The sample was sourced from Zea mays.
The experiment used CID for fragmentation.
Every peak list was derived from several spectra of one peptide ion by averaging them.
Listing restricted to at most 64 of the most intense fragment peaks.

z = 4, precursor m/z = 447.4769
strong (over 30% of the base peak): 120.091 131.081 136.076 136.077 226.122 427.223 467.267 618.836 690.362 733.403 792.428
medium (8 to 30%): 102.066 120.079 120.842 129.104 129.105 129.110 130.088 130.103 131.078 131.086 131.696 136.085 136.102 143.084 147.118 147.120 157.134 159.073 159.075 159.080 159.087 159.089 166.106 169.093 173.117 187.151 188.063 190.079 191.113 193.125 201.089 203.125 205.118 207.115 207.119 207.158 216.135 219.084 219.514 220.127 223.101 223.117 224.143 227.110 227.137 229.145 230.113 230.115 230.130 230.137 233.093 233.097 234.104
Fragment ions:
  147.118 y1+
  173.117 y4+++
  618.836 y10++
  733.403 y13++
  159.075 b2+
  129.104 y1-H2O+
  130.088 y1-NH3+
  131.081 a2+
  120.079 imm. F
  136.076 imm. Y
Interpretation: SAYSAAAEEFKDKEIK
Probability: 90%
Next best: none close
Theoretical neutral mass: 1785.8785 Da; Matched intensity: 20%; Backbone bonds with an ion: 5 of 15; From protein: Protein disulfide-isomerase (PDI, P52588); Position in protein: 290-305; Order not shown by the fragments: S1-A2, S4-A6, A7-D12, K13-I15